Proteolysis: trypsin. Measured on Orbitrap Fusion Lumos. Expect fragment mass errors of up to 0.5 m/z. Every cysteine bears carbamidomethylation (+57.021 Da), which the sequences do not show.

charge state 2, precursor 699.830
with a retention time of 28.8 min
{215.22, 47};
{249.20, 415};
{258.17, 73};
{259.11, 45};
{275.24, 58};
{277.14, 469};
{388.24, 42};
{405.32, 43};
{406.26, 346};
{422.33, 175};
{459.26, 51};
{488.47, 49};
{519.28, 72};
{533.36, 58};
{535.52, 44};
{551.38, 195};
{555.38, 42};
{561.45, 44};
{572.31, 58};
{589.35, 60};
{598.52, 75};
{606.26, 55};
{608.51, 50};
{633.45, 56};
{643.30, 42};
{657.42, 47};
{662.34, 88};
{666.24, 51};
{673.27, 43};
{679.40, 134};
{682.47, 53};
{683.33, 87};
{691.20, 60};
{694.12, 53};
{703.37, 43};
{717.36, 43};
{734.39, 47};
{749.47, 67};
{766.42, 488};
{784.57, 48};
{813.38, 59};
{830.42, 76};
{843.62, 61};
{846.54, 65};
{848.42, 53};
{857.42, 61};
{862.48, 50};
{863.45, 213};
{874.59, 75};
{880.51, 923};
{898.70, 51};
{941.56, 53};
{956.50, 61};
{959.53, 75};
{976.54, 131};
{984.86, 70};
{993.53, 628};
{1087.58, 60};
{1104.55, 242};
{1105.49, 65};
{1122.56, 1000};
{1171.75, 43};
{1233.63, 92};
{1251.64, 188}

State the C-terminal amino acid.
Lysine (K).

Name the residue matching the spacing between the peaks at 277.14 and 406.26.
It works out to 129.12, which fits glutamate (E) (residue mass 129.04).

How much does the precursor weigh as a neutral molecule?
1397.645 Da, calculated as (m/z − 1.00728) × 2.

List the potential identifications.
FEELNSQEFQK
How sure: 0.99

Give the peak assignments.
y(9) = 1122.56; y(7) = 880.51; y(8) = 993.53; y(6) = 766.42; b(2) = 277.14; a(2) = 249.20; b(3) = 406.26; y(9)-H2O = 1104.55; y(7)-NH3 = 863.45; y(4) = 551.38; y(10) = 1251.64; y(3) = 422.33; y(5) = 679.40; y(8)-NH3 = 976.54; y(10)-H2O = 1233.63; y(5)-NH3 = 662.34; b(7)-H2O = 830.42; b(8)-H2O = 959.53; y(2)-NH3 = 258.17; b(4) = 519.28; y(6)-NH3 = 749.47; y(2) = 275.24; y(4)-H2O = 533.36; b(5) = 633.45; b(7) = 848.42; y(7)-H2O = 862.48; y(3)-NH3 = 405.32; b(6)-NH3 = 703.37; b(3)-H2O = 388.24